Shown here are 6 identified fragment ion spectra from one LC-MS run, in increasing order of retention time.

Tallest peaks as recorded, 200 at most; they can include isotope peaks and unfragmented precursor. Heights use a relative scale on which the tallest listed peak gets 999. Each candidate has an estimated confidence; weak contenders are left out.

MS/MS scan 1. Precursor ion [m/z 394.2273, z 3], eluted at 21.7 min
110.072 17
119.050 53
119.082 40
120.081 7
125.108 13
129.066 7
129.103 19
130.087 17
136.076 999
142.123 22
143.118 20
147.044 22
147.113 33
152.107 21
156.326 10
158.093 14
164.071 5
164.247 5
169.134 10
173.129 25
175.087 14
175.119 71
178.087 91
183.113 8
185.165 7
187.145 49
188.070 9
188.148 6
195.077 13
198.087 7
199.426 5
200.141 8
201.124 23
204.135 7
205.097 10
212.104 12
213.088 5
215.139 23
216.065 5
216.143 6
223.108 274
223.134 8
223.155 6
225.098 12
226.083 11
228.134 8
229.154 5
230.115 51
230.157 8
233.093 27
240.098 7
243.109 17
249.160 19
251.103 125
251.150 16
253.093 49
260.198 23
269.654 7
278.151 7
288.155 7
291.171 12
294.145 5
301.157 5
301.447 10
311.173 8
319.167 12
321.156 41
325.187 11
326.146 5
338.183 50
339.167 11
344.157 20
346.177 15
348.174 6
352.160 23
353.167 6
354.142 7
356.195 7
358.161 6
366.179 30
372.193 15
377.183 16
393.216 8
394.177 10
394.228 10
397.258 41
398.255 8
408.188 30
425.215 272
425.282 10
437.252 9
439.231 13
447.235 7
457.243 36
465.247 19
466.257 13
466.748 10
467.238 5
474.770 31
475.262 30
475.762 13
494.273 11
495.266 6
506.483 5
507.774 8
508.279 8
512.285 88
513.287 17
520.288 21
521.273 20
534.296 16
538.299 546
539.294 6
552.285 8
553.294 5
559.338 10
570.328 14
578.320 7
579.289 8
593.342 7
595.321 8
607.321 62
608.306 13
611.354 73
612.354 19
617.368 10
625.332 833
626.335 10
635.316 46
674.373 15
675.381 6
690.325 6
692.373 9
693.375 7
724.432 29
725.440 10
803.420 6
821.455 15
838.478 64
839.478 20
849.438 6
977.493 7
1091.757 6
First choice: LTQNLVDHIK, 0.90
Mods: none
Matched intensity: 14%
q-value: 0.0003
Labelled peaks: y1 = 147.113; y2 = 260.198; y3 = 397.258; y4 = 512.285; y5 = 611.354; y6 = 724.432; y7 = 838.478; y9^2 = 534.296; b2 = 215.139; b4 = 457.243; b5 = 570.328; y1-18 = 129.103; y1-17 = 130.087; y4-18 = 494.273; y4-17 = 495.266; y5-18 = 593.342; y7-17 = 821.455; y8-18^2 = 474.770; y8-17^2 = 475.262; b3-18 = 325.187; b4-18 = 439.231; a2 = 187.145; p^3 = 394.228; H immonium = 110.072; a2 isotope = 188.148; b2 isotope = 216.143; y8-17^2 isotope = 475.762; y4 isotope = 513.287; y5 isotope = 612.354; y6 isotope = 725.440; y7 isotope = 839.478

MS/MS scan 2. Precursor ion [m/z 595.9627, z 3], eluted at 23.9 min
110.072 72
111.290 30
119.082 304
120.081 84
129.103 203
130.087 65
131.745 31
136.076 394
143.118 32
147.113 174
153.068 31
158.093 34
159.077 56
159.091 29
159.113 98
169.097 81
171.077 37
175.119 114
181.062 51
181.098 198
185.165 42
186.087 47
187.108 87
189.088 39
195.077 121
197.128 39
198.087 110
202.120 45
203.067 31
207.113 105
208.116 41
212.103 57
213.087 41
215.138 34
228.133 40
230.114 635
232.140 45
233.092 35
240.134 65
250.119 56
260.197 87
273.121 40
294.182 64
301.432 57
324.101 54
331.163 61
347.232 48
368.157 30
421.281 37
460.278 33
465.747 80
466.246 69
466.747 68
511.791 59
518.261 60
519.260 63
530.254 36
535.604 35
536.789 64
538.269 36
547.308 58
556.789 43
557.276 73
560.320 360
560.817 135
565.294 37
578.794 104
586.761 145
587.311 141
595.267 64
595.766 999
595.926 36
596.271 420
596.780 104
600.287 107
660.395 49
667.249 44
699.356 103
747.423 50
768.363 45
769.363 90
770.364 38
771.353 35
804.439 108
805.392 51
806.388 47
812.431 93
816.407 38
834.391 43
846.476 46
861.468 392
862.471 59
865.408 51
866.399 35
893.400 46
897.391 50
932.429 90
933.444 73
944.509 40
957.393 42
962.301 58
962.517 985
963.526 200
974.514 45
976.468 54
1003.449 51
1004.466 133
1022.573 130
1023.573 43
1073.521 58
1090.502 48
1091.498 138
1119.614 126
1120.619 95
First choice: YC(cam)GTNAPPIIVSHSNR, 0.90
Mods: carbamidomethylation on C2
Matched intensity: 18%
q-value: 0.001
Labelled peaks: y1 = 175.119; y5 = 600.287; y6 = 699.356; y7 = 812.431; y9 = 1022.573; y9^2 = 511.791; y10 = 1119.614; y10^2 = 560.320; b2 = 324.101; b6 = 667.249; y1-17 = 158.093; y11-17^2 = 587.311; H immonium = 110.072; Y immonium = 136.076; y10^2 isotope = 560.817; y9 isotope = 1023.573; y10 isotope = 1120.619
Probably mixed in: TQTGGSLSAELK (2+, m/z 596.31): y1 = 147.113; b2 = 230.114; y2 = 260.197; b3 = 331.163; y4 = 460.278; y5 = 547.308; y6 = 660.395; y7 = 747.423; y9 = 861.468; b10 = 932.429; y10 = 962.517

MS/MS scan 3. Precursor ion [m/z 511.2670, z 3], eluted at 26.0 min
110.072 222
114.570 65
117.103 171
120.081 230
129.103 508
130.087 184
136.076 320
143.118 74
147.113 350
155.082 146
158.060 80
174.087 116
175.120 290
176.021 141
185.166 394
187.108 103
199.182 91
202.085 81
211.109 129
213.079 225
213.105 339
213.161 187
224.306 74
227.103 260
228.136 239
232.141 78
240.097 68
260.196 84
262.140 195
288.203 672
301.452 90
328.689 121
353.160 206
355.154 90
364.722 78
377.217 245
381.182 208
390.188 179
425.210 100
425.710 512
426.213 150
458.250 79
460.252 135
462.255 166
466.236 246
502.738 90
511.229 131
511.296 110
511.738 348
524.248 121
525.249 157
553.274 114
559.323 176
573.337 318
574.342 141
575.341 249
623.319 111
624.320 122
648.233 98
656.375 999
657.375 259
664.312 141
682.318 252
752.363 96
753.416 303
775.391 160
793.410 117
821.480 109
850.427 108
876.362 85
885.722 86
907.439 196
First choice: TNHLSEPPPGVDIR, 0.99
Mods: none
Matched intensity: 29%
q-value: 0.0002
Labelled peaks: y1 = 175.120; y2 = 288.203; y5 = 559.323; y6 = 656.375; y6^2 = 328.689; y7^2 = 377.217; b3 = 353.160; b5 = 553.274; b6 = 682.318; b7^2 = 390.188; b6-18 = 664.312; b7-18^2 = 381.182; H immonium = 110.072; y6 isotope = 657.375

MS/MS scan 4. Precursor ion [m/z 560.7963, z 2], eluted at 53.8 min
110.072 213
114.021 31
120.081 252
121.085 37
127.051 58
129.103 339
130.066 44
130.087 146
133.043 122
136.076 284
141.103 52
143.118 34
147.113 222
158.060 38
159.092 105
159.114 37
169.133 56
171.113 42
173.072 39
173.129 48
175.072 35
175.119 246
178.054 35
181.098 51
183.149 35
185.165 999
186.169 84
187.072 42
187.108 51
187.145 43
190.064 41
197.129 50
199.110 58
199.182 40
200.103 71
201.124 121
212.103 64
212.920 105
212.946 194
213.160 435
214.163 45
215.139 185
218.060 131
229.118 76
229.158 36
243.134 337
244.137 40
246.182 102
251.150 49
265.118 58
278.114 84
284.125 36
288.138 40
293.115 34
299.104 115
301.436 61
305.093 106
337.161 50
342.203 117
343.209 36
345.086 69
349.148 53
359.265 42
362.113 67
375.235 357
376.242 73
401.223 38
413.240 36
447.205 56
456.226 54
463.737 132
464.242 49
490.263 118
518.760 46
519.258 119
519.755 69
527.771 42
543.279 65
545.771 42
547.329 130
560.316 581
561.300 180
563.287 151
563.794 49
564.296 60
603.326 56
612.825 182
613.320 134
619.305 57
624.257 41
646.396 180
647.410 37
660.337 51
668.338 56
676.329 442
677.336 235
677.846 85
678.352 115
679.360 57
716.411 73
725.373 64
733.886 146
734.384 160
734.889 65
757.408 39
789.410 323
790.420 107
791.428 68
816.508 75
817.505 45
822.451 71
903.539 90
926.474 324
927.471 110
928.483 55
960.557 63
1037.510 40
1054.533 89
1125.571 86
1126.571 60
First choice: C(cam)GSGIVGMIVK, 0.90
Mods: carbamidomethylation on C1
Matched intensity: 15%
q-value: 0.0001
Labelled peaks: y1 = 147.113; y2 = 246.182; y3 = 359.265; y5 = 547.329; y6 = 646.396; y8 = 816.508; y9 = 903.539; y10 = 960.557; b2 = 218.060; b3 = 305.093; b4 = 362.113; y1-18 = 129.103; y1-17 = 130.087; y2-17 = 229.158; a1 = 133.043; a2 = 190.064; y8 isotope = 817.505

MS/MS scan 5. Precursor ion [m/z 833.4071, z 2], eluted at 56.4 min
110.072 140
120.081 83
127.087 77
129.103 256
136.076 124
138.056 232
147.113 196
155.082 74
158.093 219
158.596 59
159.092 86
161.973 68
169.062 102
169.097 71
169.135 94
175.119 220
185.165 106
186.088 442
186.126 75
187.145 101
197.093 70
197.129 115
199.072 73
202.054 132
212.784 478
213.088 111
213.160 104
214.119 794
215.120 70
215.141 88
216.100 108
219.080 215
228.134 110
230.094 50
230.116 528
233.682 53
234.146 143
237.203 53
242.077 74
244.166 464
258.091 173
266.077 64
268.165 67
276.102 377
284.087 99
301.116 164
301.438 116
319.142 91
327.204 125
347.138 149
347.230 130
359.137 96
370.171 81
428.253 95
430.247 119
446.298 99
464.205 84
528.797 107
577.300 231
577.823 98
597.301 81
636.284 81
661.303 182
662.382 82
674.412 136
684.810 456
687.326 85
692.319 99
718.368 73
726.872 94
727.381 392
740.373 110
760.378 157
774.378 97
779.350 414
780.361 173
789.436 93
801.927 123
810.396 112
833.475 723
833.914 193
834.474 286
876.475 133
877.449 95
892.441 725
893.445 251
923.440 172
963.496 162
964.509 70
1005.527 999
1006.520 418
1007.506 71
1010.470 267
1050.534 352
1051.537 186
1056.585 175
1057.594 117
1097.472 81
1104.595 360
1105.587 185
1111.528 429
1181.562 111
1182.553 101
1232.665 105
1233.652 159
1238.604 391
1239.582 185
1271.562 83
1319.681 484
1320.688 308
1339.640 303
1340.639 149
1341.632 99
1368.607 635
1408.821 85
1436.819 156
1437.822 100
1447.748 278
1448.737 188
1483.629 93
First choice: AM(ox)GASQVIISDLSSDR, 0.99
Mods: oxidation on M2
Matched intensity: 29%
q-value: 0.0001
Labelled peaks: y1 = 175.119; y4 = 464.205; y5 = 577.300; y6 = 692.319; y7 = 779.350; y8 = 892.441; y9 = 1005.527; y10 = 1104.595; y11 = 1232.665; y12 = 1319.681; y14 = 1447.748; b2 = 219.080; b3 = 276.102; b4 = 347.138; b7 = 661.303; b8 = 774.378; y1-17 = 158.093; b2-64 = 155.082; b3-18 = 258.091; b5-64 = 370.171; b7-64 = 597.301; a4 = 319.142; int GAS = 216.100; int SQVI = 428.253; y7 isotope = 780.361; y8 isotope = 893.445; y12 isotope = 1320.688

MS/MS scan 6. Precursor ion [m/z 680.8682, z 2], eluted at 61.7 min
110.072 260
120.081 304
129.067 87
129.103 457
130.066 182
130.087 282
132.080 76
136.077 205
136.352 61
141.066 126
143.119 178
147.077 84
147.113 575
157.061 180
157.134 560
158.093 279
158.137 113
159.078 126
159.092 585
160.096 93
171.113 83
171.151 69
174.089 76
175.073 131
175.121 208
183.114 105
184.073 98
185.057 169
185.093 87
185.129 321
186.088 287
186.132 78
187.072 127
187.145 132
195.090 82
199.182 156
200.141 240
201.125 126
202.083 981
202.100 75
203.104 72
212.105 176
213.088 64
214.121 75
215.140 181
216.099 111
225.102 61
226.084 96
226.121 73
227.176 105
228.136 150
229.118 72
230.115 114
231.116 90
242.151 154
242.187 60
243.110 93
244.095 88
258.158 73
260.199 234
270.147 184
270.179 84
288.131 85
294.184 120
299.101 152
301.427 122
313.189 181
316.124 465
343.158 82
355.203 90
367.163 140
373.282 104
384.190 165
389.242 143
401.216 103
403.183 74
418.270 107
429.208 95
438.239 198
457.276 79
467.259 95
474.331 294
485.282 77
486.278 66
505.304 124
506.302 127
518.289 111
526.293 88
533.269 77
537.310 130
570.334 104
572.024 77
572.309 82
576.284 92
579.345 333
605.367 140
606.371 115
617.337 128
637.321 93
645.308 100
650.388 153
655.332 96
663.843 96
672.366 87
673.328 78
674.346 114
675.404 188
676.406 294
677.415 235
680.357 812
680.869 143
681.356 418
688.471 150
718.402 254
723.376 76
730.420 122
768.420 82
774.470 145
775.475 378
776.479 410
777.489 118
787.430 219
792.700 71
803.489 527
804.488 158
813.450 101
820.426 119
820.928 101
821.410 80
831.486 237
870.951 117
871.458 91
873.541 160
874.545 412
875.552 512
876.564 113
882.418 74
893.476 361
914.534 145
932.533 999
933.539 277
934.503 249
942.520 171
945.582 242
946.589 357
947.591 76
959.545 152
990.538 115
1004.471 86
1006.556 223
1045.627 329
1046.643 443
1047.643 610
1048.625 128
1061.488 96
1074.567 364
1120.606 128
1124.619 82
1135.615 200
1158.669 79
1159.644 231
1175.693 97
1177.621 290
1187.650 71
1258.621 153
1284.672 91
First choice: SNNLEDTITLIK, 0.99
Mods: none
Matched intensity: 22%
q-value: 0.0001
Labelled peaks: y1 = 147.113; y2 = 260.199; y3 = 373.282; y4 = 474.331; y7 = 803.489; y8 = 932.533; y9 = 1045.627; b2 = 202.083; b3 = 316.124; b4 = 429.208; y1-18 = 129.103; y1-17 = 130.087; y2-18 = 242.187; b2-18 = 184.073; b2-17 = 185.057; b3-17 = 299.101; a2 = 174.089; a3 = 288.131; a4 = 401.216; p-17^2 = 672.366; p^2 = 680.869; y7 isotope = 804.488; y8 isotope = 933.539
Probably mixed in: NAGNLNEIVGSFK (2+, m/z 681.85): b2 = 186.088; b3 = 243.110; y2 = 294.184; y4 = 438.239; y6 = 650.388; y8 = 893.476; y9 = 1006.556; y10 = 1120.606; y11 = 1177.621

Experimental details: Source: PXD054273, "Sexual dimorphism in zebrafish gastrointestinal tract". The analysed material came from Danio rerio. Experimental condition: material: gastrointestinal tract. Cleavage enzyme: trypsin. The mass spectrometer used was Q Exactive HF, with HCD as the fragmentation method.